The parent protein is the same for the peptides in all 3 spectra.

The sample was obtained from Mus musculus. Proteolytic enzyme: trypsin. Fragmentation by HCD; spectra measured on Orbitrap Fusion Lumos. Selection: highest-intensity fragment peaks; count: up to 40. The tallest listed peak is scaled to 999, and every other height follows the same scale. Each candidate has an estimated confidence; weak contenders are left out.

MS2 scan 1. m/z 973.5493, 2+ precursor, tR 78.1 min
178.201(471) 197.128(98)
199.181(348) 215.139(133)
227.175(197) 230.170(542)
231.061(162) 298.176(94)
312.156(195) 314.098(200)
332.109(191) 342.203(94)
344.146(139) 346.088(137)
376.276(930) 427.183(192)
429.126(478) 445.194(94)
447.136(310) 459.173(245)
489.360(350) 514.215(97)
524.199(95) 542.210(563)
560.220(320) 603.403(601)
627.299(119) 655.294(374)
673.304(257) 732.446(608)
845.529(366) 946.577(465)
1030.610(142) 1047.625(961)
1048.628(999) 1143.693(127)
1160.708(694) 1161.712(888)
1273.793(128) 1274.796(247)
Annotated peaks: 197.13 = TI-H2O internal, 199.18 = a2, 215.14 = TI internal, 227.18 = b2, 230.17 = intact tag, 231.06 = DD internal, 314.10 = DDT-H2O internal, 332.11 = DDT internal, 342.20 = b3, 344.15 = LDD internal, 346.09 = DDD internal, 376.28 = y1, 445.19 = DDTI internal, 447.14 = DDDT internal, 459.17 = LDDD internal, 489.36 = y2, 603.40 = y3, 655.29 = b6-H2O, 673.30 = b6, 732.45 = y4, 845.53 = y5, 946.58 = y6, 1047.63 = y7, 1048.63 = y7 iso1, 1143.69 = y8-NH3, 1160.71 = y8, 1161.71 = y8 iso1, 1273.79 = y9
Candidate sequences:
1. ILDDDTIITTLENLK(+229.16) [confident, 99%]

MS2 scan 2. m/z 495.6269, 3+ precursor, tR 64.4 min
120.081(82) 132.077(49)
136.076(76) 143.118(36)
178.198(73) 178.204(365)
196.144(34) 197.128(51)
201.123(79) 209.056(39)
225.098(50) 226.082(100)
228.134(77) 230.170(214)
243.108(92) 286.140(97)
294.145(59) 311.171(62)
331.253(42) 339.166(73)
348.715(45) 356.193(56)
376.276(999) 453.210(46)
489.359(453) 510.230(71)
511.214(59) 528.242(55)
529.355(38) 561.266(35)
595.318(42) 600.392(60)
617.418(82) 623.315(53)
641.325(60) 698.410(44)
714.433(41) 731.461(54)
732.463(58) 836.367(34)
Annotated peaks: 225.10 = b2-H2O, 226.08 = b2-NH3, 228.13 = NL internal, 230.17 = intact tag, 243.11 = b2, 286.14 = LDG internal, 339.17 = b3-NH3, 356.19 = b3, 376.28 = y1, 453.21 = b4-H2O, 489.36 = y2, 510.23 = b5-H2O, 511.21 = b5-NH3, 528.24 = b5, 600.39 = y3-NH3, 617.42 = y3, 623.32 = b6-H2O, 641.33 = b6, 714.43 = y4-NH3, 731.46 = y4
Candidate sequences:
1. QNLDGLLNQLK(+229.16) [confident, 99%]

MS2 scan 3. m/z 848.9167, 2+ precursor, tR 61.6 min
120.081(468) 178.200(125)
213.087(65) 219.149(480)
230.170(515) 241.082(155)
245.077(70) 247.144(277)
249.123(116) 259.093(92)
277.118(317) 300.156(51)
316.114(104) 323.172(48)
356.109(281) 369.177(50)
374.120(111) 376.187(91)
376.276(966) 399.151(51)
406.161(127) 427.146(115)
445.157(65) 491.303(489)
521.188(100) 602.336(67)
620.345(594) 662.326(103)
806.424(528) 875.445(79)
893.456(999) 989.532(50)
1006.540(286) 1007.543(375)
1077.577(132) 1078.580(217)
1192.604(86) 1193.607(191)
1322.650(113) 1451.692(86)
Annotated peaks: 120.08 = imm. F, 219.15 = a2, 230.17 = intact tag, 241.08 = EE-H2O internal, 245.08 = ED internal, 247.14 = b2, 249.12 = FE-CO internal, 259.09 = EE internal, 277.12 = FE internal, 300.16 = DAL internal, 316.11 = EDA internal, 356.11 = EED-H2O internal, 374.12 = EED internal, 376.19 = b3, 376.28 = y1, 406.16 = FEE internal, 445.16 = EEDA internal, 491.30 = y2, 521.19 = FEED internal, 602.34 = y3-H2O, 620.35 = y3, 806.42 = y4, 875.45 = y5-H2O, 893.46 = y5, 1006.54 = y6, 1077.58 = y7, 1192.60 = y8
Candidate sequences:
1. VFEEDALSWEDK(+229.16) [confident, 99%]

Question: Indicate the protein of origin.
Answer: Cytoplasmic dynein 1 heavy chain 1 (Dync1h1, Q9JHU4).